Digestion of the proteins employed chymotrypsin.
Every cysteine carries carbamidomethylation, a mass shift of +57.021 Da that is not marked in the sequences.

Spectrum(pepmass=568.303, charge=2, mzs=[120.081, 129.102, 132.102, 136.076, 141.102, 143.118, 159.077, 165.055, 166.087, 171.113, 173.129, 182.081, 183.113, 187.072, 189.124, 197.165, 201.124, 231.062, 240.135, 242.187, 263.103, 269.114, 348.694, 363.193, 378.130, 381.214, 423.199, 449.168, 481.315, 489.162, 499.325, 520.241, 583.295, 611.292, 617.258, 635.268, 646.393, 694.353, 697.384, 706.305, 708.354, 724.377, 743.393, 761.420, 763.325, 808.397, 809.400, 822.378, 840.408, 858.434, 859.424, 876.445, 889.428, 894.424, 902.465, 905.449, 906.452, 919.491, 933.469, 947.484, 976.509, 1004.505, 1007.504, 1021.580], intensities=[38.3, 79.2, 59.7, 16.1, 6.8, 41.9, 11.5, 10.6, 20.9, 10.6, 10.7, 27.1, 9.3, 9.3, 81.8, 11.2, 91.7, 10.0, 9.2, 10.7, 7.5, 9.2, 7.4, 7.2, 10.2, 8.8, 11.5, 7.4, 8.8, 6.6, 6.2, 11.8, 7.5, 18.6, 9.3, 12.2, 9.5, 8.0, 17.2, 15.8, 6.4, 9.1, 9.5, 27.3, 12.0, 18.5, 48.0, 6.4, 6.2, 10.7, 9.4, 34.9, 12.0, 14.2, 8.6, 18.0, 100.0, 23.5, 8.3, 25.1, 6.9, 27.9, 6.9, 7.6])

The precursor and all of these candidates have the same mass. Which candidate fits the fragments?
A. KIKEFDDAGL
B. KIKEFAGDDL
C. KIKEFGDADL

A, peptide KIKEFDDAGL.

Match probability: 0.99
Marked peaks:
imm F	120.08
y1	132.10
y2-H2O	171.11
y2	189.12
b2	242.19
FDD internal	378.13
b6^2	381.21
FDDA internal	449.17
b4-H2O	481.32
b4	499.33
KEFD internal	520.24
b5	646.39
b6	761.42
b7-H2O	858.43
b7-NH3	859.42
b7	876.45
y8	894.42
a8	919.49
b8	947.48
a9	976.51
b9	1004.51
y9	1007.50